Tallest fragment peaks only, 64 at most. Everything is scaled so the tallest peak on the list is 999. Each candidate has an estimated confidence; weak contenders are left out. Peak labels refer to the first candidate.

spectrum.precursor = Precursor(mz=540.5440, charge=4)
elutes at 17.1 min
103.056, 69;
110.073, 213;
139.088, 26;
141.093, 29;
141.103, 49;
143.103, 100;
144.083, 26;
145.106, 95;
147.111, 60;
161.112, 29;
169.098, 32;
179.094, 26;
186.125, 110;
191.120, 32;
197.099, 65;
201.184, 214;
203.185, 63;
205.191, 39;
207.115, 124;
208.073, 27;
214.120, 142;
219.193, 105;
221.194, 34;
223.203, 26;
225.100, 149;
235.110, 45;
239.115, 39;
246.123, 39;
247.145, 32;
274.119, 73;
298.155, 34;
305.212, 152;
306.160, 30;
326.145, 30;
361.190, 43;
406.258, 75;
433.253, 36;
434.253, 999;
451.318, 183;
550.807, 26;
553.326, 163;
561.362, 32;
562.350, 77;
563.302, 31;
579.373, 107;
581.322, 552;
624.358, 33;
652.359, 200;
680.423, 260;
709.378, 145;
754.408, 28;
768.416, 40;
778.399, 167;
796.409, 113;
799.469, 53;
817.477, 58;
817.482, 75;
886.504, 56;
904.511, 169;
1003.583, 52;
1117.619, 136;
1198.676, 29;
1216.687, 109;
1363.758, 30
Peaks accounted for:
y1: 451.318
y2: 579.373
y3: 680.423
y4: 817.482
y5: 904.511
y6: 1003.583
y7: 1117.619
y8: 1216.687
y9: 1363.758
y11++: 754.408
b1: 434.253
b2: 581.322
b3: 652.359
b4: 709.378
b5: 796.409
y2-H2O: 561.362
y2-NH3: 562.350
y4-H2O: 799.469
y5-H2O: 886.504
y7-NH3++: 550.807
y8-H2O: 1198.676
b5-H2O: 778.399
a1: 406.258
a2: 553.326
a3: 624.358
a5: 768.416
int HT: 239.115
int FV: 247.145
int SHT: 326.145
immonium H: 110.073
tag ion: 305.212
Candidate peptides: {"(+304.21)-EFAGSFVNVSHTQK(+304.21)": "very strong, 99%"}
Modified residues: an iTRAQ 8-plex tag on the N-terminus and an iTRAQ 8-plex tag on K14
Precursor error: -7.6 ppm
Share of listed intensity explained: 68%
Precursor neutral mass: 2158.147 Da

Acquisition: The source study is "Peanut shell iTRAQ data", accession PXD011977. Taxon: Arachis hypogaea. Sample details: run type: fraction series; material: shell; extract: high-pH reversed-phase peptide fraction; itraq channels: mixed treatment conditions. Digested with trypsin. Recorded on TripleTOF 5600.